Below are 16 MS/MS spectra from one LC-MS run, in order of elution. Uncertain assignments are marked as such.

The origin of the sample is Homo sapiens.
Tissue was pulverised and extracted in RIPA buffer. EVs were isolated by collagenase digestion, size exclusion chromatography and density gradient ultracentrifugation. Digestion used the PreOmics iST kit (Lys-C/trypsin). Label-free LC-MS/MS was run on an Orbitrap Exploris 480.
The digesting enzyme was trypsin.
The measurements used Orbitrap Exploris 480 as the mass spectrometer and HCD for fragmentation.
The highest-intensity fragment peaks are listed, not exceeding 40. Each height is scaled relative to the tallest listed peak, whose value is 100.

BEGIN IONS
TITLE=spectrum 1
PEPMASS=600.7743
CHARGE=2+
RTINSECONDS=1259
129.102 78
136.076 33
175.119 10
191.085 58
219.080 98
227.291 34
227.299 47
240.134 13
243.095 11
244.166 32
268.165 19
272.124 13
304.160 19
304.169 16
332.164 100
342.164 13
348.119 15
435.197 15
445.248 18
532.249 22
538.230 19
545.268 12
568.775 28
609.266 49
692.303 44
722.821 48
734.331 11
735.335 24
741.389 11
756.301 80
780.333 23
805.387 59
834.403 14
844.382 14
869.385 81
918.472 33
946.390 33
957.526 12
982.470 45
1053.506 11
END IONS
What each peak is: 175.119: y(1), 191.085: a(2), 219.080: b(2), 268.165: b(3)-CH4SO, 304.169: a(3), 332.164: b(3), 348.119: internal EMS, 435.197: y(7)(2+), 445.248: b(4), 568.775: precursor-CH4SO(2+), 756.301: y(6), 869.385: y(7), 982.470: y(8), 1053.506: y(9)
Sequences that fit: {"M(+15.99)ALLM(+31.99)AEMSR": "50%", "M(+15.99)ALLMAEM(+31.99)SR": "35%"}
The site of the modification is ambiguous.

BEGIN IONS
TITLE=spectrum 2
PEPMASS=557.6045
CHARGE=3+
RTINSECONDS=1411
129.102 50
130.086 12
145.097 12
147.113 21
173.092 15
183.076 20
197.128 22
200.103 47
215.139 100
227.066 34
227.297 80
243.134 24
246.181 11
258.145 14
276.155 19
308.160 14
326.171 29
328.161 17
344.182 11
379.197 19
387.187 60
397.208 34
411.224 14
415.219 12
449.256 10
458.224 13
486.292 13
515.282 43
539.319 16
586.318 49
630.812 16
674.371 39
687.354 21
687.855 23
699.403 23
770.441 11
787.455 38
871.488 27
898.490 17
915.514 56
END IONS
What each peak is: 129.102: y(1)-H2O, 130.086: y(1)-NH3, 147.113: y(1), 227.066: b(2), 630.812: y(11)(2+), 687.354: y(12)(2+), 687.855: y(12)(2+) 13C
Sequences that fit: {"EN(-17.03)AIDRAEQAEADKK": "20%", "EN(-17.03)ALDRAEQAEADKK": "20%"}
Leucine and isoleucine cannot be told apart here.

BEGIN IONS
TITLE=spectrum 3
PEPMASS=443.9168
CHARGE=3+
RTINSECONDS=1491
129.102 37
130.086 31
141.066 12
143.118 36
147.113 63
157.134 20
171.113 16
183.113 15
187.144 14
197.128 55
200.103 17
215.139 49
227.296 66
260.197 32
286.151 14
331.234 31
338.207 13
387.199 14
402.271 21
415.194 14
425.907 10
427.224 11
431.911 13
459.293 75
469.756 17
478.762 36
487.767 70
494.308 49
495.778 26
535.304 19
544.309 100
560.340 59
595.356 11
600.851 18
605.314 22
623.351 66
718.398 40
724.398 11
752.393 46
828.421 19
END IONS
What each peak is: 129.102: y(1)-H2O, 130.086: y(1)-NH3, 147.113: y(1), 200.103: internal GAA, 215.139: a(2), 260.197: y(2), 286.151: internal RE, 331.234: y(3), 338.207: b(3)-H2O, 402.271: y(4), 415.194: internal REE, 427.224: b(7)-H2O(2+), 459.293: y(5), 478.762: y(9)-H2O(2+), 487.767: y(9)(2+), 494.308: b(4)-H2O, 535.304: y(10)-H2O(2+), 544.309: y(10)(2+), 560.340: y(6), 600.851: y(11)(2+), 623.351: b(5)-H2O, 752.393: b(6)-H2O
Sequences that fit: {"ELLREETGAALK": "99%"}

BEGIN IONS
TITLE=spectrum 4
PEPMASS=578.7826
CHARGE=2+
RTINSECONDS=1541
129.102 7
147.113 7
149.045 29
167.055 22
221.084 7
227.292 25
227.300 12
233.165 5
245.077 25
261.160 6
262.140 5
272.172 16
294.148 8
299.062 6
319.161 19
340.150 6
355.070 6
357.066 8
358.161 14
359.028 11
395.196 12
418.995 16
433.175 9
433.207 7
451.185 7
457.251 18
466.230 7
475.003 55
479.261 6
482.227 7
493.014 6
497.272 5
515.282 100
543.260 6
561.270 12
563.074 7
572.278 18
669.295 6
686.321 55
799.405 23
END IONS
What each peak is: 245.077: b(2), 272.172: y(2), 340.150: b(3)-H2O, 358.161: b(3), 457.251: y(4), 572.278: y(5), 669.295: y(6)-NH3, 686.321: y(6), 799.405: y(7)
Sequences that fit: {"EDLLNN(+0.98)GQPR": "99%"}

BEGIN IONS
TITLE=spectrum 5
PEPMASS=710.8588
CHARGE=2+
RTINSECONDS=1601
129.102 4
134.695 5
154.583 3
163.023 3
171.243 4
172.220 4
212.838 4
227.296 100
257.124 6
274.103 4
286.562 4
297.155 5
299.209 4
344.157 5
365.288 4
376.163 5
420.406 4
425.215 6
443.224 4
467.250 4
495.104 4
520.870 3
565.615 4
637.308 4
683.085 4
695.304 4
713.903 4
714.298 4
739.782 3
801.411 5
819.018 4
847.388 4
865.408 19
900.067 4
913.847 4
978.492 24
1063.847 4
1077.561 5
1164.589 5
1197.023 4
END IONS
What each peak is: 129.102: y(1)-H2O, 257.124: b(3), 274.103: internal GTN(+0.98), 344.157: b(4), 425.215: b(5)-H2O, 443.224: b(5), 695.304: y(6), 801.411: y(8)-CH4SO, 865.408: y(8), 978.492: y(9), 1077.561: y(10), 1164.589: y(11)
Sequences that fit: {"AGQSVIGLQM(+15.99)GTN(+0.98)K": "55%", "AGQSVIGLQ(+0.98)M(+15.99)GTNK": "30%"}
The site of the modification is ambiguous.

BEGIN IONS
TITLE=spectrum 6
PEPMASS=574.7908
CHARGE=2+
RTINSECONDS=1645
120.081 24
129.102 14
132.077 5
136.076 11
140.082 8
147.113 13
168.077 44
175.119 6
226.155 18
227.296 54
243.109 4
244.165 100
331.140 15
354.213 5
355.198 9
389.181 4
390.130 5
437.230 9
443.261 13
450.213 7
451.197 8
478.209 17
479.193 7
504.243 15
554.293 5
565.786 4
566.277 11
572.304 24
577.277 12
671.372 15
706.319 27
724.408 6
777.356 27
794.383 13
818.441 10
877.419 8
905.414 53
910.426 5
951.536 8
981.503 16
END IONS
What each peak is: nothing assigned
Sequences that fit: not identified

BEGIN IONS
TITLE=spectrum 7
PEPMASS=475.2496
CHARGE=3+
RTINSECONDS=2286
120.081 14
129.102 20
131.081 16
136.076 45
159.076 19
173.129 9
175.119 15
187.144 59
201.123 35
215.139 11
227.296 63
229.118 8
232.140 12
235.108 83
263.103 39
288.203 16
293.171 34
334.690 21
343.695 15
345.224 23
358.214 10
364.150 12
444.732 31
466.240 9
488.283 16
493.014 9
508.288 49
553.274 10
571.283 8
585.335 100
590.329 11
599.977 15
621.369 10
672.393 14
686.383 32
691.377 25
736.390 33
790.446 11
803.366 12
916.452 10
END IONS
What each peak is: 136.076: immonium Y, 175.119: y(1), 232.140: y(2), 345.224: y(3), 508.288: y(4), 553.274: b(5)-H2O, 571.283: b(5), 621.369: y(5), 803.366: b(7), 916.452: b(8)
Sequences that fit: {"ERVGEYS(-18.01)LYIGR": "70%", "ERVGE(-18.01)YSLYIGR": "10%", "E(-18.01)RVGEYSLYIGR": "10%"}
The site of the modification is ambiguous.

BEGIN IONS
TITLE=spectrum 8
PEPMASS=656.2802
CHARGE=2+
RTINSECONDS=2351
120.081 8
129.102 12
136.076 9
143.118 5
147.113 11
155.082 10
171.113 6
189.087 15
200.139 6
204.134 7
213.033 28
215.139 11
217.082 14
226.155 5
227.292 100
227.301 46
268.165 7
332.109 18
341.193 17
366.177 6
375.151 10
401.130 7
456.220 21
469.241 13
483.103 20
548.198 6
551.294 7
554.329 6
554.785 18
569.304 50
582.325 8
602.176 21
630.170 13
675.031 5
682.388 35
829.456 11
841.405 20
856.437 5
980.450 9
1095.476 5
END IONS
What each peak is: 120.081: immonium F, 129.102: y(1)-H2O, 147.113: y(1), 189.087: a(2), 204.134: y(2), 217.082: b(2), 332.109: b(3), 341.193: y(3), 366.177: internal LDH, 456.220: y(4), 483.103: b(4), 551.294: y(5)-H2O, 569.304: y(5), 602.176: a(5), 630.170: b(5), 682.388: y(6), 829.456: y(7), 980.450: y(8), 1095.476: y(9)
Sequences that fit: {"SEDC(+47.98)FILDHGK": "90%"}

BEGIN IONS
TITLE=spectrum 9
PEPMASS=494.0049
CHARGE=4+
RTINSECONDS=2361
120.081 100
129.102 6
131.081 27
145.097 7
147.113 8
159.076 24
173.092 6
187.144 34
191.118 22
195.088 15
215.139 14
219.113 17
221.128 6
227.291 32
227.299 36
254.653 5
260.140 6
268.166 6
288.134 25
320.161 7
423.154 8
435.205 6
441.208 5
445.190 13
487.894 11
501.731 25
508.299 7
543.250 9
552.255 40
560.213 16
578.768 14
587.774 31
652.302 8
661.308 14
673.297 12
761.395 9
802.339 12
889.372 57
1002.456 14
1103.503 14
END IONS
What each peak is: nothing assigned
Sequences that fit: none found

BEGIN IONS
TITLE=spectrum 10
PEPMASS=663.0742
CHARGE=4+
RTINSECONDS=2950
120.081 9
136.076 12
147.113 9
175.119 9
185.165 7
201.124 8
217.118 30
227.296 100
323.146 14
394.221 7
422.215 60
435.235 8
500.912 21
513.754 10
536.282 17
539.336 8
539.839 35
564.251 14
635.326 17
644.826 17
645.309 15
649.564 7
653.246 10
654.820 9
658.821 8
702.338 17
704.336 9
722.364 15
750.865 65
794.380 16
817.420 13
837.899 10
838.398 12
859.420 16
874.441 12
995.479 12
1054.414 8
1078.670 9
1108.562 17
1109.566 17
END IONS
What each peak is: 136.076: immonium Y, 175.119: y(1), 435.235: y(3), 500.912: y(12)(3+), 536.282: y(4), 644.826: y(10)(2+), 658.821: precursor-NH3(4+), 702.338: y(11)(2+), 704.336: b(7), 722.364: y(5), 750.865: y(12)(2+), 794.380: y(13)(2+), 817.420: b(8), 837.899: y(14)(2+), 838.398: y(14)(2+) 13C, 859.420: y(6), 874.441: b(9)
Sequences that fit: {"GPSHPLDLGTSSPN(+0.98)TSQIHWTPYR": "90%", "GPSHPLDLGTSSPNTSQ(+0.98)IHWTPYR": "5%"}
The site of the modification is ambiguous.

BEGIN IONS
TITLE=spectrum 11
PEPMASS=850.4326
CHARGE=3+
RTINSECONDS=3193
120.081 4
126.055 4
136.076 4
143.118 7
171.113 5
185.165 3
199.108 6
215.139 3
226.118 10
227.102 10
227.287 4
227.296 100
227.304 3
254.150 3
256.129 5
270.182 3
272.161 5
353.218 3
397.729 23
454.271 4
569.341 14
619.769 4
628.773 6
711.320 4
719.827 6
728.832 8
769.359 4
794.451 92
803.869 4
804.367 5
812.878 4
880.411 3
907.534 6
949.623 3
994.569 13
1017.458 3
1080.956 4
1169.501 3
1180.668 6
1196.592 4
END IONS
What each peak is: 143.118: a(2), 171.113: b(2), 226.118: internal PQ, 254.150: b(3)-H2O, 272.161: b(3), 353.218: b(4)-H2O, 397.729: y(7)(2+), 454.271: y(8)(2+), 569.341: y(5), 619.769: b(12)-H2O(2+), 628.773: b(12)(2+), 719.827: b(14)-H2O(2+), 728.832: b(14)(2+), 769.359: b(15)-H2O(2+), 794.451: y(7), 812.878: b(16)-H2O(2+), 907.534: y(8), 994.569: y(9), 1169.501: b(11), 1180.668: y(11)
Sequences that fit: {"AVTVETSDHDNSLSVSIPQPSPLR": "90%"}

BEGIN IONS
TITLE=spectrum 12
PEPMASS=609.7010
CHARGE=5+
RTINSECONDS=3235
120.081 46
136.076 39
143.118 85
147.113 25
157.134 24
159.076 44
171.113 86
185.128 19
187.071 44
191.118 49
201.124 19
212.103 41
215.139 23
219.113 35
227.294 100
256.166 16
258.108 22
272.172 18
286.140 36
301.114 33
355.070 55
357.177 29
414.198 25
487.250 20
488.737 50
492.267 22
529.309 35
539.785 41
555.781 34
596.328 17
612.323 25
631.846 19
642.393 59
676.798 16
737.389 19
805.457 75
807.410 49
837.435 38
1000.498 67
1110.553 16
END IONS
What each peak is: nothing assigned
Sequences that fit: no confident match

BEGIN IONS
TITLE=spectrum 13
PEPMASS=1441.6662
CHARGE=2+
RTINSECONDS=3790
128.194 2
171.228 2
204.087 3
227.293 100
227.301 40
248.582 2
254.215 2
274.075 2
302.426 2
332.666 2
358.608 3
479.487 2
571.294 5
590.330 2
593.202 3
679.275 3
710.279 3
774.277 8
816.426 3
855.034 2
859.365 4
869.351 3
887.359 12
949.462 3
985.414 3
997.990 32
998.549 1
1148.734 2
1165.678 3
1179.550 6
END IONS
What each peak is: 571.294: y(5), 590.330: internal PPPGLQ, 593.202: b(6)-H2O, 710.279: b(7)-CH4SO, 774.277: b(7), 859.365: a(8), 869.351: b(8)-H2O, 887.359: b(8), 949.462: y(18)(2+), 997.990: y(19)(2+), 1179.550: y(11)
Sequences that fit: {"GGM(+15.99)DYAYIPPPGLQPEPGYGYAPNQGR via the M+1 peak": "60%"}

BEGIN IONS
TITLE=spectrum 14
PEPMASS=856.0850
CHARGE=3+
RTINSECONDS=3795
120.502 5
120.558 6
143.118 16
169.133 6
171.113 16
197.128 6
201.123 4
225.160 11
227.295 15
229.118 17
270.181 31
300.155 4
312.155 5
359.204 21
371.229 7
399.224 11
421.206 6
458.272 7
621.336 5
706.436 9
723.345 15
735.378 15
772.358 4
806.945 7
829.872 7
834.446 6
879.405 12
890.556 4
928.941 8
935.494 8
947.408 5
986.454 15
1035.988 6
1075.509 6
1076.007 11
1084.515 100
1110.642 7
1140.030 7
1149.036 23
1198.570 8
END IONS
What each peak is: 143.118: a(2), 169.133: internal PV-CO, 171.113: b(2), 197.128: internal PV, 201.123: internal TV, 229.118: internal VE, 270.181: b(3), 312.155: internal PVD, 359.204: y(3), 371.229: a(4), 399.224: b(4), 458.272: y(4), 621.336: y(5), 735.378: y(6), 772.358: y(14)(2+), 829.872: y(15)(2+), 834.446: y(7), 879.405: y(16)(2+), 928.941: y(17)(2+), 935.494: y(8), 986.454: y(18)(2+), 1035.988: y(19)(2+), 1075.509: y(20)-H2O(2+), 1076.007: y(20)-NH3(2+), 1084.515: y(20)(2+), 1140.030: y(21)-H2O(2+), 1149.036: y(21)(2+), 1198.570: y(22)(2+)
Sequences that fit: {"GLVEPVDVVDNADGTQTVNYVPSR, carrying a sodium ion in place of a proton (+21.982 Da) at an undetermined site": "90%"}

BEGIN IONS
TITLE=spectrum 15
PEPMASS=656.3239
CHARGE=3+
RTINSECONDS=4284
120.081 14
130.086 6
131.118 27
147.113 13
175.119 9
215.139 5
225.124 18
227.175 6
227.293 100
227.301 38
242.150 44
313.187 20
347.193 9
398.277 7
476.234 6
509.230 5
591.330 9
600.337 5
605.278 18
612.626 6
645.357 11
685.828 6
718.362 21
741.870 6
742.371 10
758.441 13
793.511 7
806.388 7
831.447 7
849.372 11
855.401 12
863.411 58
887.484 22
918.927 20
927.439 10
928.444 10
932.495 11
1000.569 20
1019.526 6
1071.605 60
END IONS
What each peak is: 130.086: y(1)-NH3, 147.113: y(1), 225.124: b(2)-NH3, 242.150: b(2), 347.193: y(3), 476.234: y(4), 605.278: y(5), 718.362: y(6), 741.870: y(13)(2+), 742.371: y(13)(2+) 13C, 806.388: y(14)(2+), 831.447: y(7), 849.372: b(7), 863.411: y(15)(2+), 918.927: y(16)-NH3(2+), 927.439: y(16)(2+), 932.495: y(8), 1019.526: y(9)
Sequences that fit: {"LQNELDNVSTLLEEAEK with a sodium ion in place of a proton (+21.982 Da); the site is not settled": "90%"}

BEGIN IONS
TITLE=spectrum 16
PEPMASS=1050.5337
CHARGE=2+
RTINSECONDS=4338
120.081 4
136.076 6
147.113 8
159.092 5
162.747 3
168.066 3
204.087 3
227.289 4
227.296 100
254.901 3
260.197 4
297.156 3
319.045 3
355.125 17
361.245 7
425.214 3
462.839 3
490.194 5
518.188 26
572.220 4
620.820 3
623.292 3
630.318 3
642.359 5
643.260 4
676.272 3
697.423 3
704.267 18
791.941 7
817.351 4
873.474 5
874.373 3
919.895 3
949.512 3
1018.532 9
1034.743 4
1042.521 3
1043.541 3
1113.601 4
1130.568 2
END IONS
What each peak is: 136.076: immonium Y, 147.113: y(1), 159.092: immonium W, 260.197: y(2), 355.125: b(4), 361.245: y(3), 490.194: a(5), 518.188: b(5), 642.359: y(11)(2+), 676.272: a(6), 704.267: b(6), 791.941: y(13)(2+), 817.351: b(7), 873.474: y(14)(2+), 874.373: b(8), 1018.532: precursor-CH4SO(2+), 1113.601: y(9)
Sequences that fit: {"AD(-18.01)GEYWLGLQNM(+15.99)HLLTLK": "45%", "ADGE(-18.01)YWLGLQNM(+15.99)HLLTLK": "40%"}
The site of the modification is ambiguous.